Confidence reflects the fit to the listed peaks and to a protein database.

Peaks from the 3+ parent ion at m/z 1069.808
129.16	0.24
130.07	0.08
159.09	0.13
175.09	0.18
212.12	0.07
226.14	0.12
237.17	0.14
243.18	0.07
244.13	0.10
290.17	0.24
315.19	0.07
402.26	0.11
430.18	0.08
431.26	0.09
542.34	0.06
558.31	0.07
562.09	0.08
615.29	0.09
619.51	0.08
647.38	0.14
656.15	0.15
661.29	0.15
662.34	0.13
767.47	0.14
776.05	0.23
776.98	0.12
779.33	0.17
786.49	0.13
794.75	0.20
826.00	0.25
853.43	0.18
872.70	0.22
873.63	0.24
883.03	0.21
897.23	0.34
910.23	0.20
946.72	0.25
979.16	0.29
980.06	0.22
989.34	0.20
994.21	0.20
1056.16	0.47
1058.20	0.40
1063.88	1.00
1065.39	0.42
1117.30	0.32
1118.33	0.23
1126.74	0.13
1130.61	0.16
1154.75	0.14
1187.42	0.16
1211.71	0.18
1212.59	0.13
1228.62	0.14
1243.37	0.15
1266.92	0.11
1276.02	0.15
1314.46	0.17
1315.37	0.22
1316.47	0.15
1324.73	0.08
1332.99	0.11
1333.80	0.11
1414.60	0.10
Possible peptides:
#1 LADNQNKDQVTTLDVHVCDCEGTVNNCMK (0.90)
Mods: none; Chemical formula: C128H211N39O49S4; Monoisotopic mass: 3206.4101 Da; Intensity explained: 25%; Cleavages seen: 8 of 28; Order not shown by the fragments: L1-Q5, K7-V10, T12-D14, V15-H16, C18-N26, C27-K29
What each peak is: {"y1-H2O": 129.16, "b5": 542.34, "b6": 656.15, "y18+++": 661.29, "b7-NH3": 767.47, "b14++": 779.33, "b16++": 897.23, "b17++": 946.72, "precursor-H2O+++": 1063.88, "b10": 1126.74, "y24-H2O++": 1324.73, "y24++": 1333.80, "b26++": 1414.60}

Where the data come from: Sample from Mus musculus. Sample conditions: strain: TX1072 female embryonic stem cell line or derived clone; material: embryonic stem cell nuclear extract; extract: anti-FLAG immunoprecipitation, on-bead digest. The proteins underwent trypsin digestion. Peptides were fragmented with HCD and the spectra were recorded on Orbitrap Fusion. The fragment scans are low resolution (about ±0.5 m/z).